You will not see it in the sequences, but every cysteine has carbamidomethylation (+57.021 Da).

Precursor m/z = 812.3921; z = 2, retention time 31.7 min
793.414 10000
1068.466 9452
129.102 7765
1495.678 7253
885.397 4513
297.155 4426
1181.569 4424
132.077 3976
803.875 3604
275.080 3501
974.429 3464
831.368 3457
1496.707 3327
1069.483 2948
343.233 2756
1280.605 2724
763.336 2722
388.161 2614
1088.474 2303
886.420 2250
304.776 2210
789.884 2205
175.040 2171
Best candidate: KGEQLCDTYGPTVR
Posterior probability: 0.90
Alternative assignments: none
PTMs: only the fixed ones
Molecular formula: C68H110N20O24S
Bond coverage: 4 of 13
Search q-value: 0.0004
Precursor neutral mass: 1622.770 Da
Residues whose order the peaks leave open: G2-Q4, C6-D7, T8-R14
Peak labels: 793.414 y7+, 1068.466 y9+, 1495.678 y13+, 297.155 b3-H2O+, 1181.569 y10+, 803.875 precursor-NH3++, 831.368 b7+
Likely co-fragmented peptide: NCIYDPQAPCKNPNPCGSNTK/3 at m/z 812.36, with 275.080 b2+, 388.161 b3+, 763.336 y7+, 974.429 y9+, 1088.474 y10+

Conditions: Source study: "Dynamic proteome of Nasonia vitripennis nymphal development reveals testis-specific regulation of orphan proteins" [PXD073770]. Species of origin: Nasonia vitripennis. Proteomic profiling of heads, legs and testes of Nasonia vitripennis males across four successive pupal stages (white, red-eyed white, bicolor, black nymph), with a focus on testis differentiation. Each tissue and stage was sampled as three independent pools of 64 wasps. Protease: trypsin. Data were collected on Q Exactive HF.